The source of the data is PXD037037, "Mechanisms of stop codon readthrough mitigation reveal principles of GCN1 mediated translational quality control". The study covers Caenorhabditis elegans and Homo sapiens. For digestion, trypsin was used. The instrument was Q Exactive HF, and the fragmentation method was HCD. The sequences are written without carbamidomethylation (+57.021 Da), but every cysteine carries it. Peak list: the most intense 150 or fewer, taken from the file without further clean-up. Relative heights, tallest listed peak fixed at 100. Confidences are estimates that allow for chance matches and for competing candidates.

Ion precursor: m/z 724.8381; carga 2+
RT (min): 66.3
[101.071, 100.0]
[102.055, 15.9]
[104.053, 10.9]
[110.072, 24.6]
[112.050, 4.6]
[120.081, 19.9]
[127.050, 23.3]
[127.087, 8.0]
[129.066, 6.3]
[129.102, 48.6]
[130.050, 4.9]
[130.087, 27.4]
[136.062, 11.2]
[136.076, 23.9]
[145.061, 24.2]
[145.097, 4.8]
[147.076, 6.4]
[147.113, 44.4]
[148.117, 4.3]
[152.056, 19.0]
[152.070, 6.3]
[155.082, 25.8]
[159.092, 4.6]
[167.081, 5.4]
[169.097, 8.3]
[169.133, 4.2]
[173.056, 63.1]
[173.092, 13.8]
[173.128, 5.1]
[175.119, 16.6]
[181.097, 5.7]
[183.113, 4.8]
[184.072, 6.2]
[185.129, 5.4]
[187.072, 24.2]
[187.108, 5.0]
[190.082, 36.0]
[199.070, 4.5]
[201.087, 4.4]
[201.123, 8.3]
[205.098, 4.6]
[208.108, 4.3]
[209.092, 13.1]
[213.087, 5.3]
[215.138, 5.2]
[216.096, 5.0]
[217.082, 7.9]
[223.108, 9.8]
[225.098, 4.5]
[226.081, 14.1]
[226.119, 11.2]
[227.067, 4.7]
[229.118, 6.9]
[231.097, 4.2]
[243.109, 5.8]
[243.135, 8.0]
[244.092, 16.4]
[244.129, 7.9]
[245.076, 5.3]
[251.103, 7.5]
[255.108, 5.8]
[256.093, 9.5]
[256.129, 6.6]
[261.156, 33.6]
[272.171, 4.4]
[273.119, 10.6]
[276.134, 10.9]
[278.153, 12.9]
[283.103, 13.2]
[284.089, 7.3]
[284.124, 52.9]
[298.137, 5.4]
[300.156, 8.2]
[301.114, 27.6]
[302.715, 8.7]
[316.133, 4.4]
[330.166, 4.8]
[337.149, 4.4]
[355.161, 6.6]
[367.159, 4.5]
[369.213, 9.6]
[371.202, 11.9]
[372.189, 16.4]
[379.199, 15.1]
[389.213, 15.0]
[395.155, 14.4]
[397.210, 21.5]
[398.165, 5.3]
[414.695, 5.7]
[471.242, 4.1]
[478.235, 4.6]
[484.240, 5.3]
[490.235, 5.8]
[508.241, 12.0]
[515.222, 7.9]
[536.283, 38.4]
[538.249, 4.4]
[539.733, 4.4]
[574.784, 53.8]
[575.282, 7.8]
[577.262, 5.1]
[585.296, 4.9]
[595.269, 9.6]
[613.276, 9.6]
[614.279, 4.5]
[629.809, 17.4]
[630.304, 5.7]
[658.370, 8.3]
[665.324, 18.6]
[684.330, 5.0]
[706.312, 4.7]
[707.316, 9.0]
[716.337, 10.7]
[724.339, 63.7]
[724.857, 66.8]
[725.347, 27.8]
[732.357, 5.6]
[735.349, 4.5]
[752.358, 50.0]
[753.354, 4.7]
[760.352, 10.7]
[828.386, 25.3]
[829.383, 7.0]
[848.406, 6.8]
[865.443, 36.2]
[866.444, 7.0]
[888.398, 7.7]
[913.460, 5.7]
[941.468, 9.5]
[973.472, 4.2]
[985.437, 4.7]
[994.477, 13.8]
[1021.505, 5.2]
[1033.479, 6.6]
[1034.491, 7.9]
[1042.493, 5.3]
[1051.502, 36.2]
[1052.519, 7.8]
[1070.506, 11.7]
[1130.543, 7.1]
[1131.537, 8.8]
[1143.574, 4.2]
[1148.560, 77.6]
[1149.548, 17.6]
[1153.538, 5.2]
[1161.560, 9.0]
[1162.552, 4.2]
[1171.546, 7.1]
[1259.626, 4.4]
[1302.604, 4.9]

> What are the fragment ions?
101.071	immonium Q
1148.560	y10
173.056	b2
574.784	y10++
284.124	int PGE
752.358	y6
129.102	y1-H2O
147.113	y1
536.283	y4
865.443	y7
1051.502	y9
261.156	y2
301.114	b3
130.087	y1-NH3
155.082	int PG
145.061	a2
187.072	int GE
397.210	int PGEL
120.081	immonium F
665.324	y5
629.809	y11-H2O++
244.092	int DQ
372.189	y3-NH3
102.055	immonium E
389.213	y3
994.477	y8
283.103	b3-H2O
371.202	y3-H2O
226.119	int QP
276.134	int FQ
273.119	a3
1131.537	y10-NH3
201.123	int LS
300.156	int GEL
243.135	int EL
127.087	int PG-CO
217.082	int SE
244.129	y2-NH3
575.282	y10++ 13C
284.089	b3-NH3
1130.543	y10-H2O
866.444	y7 13C
243.109	int QN
398.165	b4
484.240	int PGELS
215.138	int EL-CO
173.128	int LS-CO
216.096	int DQ-CO
330.166	int ELS
183.113	int LS-H2O
199.070	int SE-H2O
148.117	y1 13C

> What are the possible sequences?
GDQPGELSEFQNK - 99%

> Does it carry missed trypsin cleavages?
The peptide contains none.

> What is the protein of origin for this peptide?
Complex I-B14.7 (nduf-11, Q17512, Caenorhabditis elegans), residues 93 to 105.

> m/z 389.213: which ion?
The ion y3 accounts for m/z 389.213: the last 3 residues (QNK), charge 1+.